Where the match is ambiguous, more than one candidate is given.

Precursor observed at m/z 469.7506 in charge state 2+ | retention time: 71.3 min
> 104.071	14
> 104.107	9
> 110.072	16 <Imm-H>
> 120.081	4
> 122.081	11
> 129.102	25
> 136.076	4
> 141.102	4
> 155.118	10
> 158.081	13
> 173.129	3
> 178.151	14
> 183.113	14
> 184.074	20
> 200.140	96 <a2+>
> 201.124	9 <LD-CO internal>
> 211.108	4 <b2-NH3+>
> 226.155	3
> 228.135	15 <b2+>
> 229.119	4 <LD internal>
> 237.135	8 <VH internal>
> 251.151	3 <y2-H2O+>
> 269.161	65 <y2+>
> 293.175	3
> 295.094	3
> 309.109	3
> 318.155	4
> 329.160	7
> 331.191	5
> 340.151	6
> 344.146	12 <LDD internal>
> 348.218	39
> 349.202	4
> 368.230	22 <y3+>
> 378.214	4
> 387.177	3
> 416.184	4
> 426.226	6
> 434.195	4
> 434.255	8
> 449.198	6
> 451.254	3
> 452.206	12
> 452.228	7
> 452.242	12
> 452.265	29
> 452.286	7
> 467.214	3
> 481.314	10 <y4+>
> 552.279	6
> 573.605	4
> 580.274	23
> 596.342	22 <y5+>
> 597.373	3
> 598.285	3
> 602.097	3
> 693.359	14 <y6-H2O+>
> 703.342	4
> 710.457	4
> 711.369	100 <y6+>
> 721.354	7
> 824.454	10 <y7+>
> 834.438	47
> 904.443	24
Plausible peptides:
1. NLDDIVHI, 99%
Modifications: none
Theoretical neutral mass: 937.4869 Da
Precursor error: -0.3 ppm
Matched intensity: 47%
Cleavages seen: 6 of 7
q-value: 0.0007
From protein: Nuclear pore complex protein Nup98-Nup96 (NUP98, P52948)
Position in protein: 787-794
Neutral mass: 937.487 Da

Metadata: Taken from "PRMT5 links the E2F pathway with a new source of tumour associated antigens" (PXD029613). The specimen is from Homo sapiens. Note that the peptides were measured with no protease digestion. Spectra were acquired on Orbitrap Fusion Lumos.